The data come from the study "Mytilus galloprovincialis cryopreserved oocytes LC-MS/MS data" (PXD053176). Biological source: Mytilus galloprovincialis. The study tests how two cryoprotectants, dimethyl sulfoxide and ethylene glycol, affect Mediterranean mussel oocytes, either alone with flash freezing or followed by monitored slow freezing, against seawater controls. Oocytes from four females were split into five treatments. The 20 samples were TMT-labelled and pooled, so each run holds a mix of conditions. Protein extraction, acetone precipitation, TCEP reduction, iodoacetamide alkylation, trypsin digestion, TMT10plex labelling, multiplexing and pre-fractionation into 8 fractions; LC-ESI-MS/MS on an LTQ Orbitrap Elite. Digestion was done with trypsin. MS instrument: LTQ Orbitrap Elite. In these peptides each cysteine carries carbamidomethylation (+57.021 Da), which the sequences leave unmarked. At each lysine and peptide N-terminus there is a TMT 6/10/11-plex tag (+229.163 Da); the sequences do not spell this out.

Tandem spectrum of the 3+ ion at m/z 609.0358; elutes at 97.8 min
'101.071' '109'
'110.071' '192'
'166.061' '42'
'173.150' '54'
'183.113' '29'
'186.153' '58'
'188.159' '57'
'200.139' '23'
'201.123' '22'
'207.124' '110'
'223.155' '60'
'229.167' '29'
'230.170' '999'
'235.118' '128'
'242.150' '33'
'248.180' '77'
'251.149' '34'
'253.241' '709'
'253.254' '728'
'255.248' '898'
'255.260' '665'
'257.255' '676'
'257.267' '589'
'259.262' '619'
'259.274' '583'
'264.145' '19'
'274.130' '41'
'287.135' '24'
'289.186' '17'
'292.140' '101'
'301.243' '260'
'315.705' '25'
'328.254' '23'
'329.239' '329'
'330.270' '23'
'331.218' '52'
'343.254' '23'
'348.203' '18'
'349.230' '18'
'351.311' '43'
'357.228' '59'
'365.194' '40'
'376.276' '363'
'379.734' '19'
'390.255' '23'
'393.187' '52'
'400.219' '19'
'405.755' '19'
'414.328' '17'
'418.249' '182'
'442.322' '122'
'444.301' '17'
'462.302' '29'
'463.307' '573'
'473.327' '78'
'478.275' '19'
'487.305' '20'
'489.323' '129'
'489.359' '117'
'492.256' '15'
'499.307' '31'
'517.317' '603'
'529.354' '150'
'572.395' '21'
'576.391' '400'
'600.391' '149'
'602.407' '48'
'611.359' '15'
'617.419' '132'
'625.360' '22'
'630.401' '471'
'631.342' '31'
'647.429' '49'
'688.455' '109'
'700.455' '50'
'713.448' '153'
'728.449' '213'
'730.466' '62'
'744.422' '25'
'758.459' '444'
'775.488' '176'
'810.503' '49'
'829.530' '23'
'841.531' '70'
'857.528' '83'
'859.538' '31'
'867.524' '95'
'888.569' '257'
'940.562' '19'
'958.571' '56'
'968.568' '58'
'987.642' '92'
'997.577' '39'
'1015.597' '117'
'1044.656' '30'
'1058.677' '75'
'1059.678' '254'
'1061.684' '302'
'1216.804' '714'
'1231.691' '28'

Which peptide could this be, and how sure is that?
TSVIQVTGPHISK, near certain

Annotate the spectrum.
101.071 (immonium Q), 110.071 (immonium H), 223.155 (y(2)-H2O^2), 230.170 (cleaved tag), 292.140 (int(GPH)), 331.218 (b(1)), 348.203 (int(PHI)), 357.228 (y(4)^2), 376.276 (y(1)), 390.255 (a(2)), 393.187 (int(TGPH)), 405.755 (y(5)^2), 418.249 (b(2)), 463.307 (y(2)), 489.323 (a(3)), 499.307 (b(3)-H2O), 517.317 (b(3)), 576.391 (y(3)), 602.407 (a(4)), 625.360 (b(10)^2), 630.401 (b(4)), 713.448 (y(4)), 730.466 (a(5)), 758.459 (b(5)), 810.503 (y(5)), 829.530 (a(6)), 857.528 (b(6)), 867.524 (y(6)), 940.562 (b(7)-H2O), 958.571 (b(7)), 968.568 (y(7)), 997.577 (b(8)-H2O), 1015.597 (b(8)), 1231.691 (b(10)-H2O)

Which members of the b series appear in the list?
b1, b2, b3, b4, b5, b6, b7, b8 and b10.

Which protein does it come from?
BTB domain-containing protein (MGAL_10B058569, A0A8B6GD11), residues 31 to 43 (other genes whose proteins hold it: 1).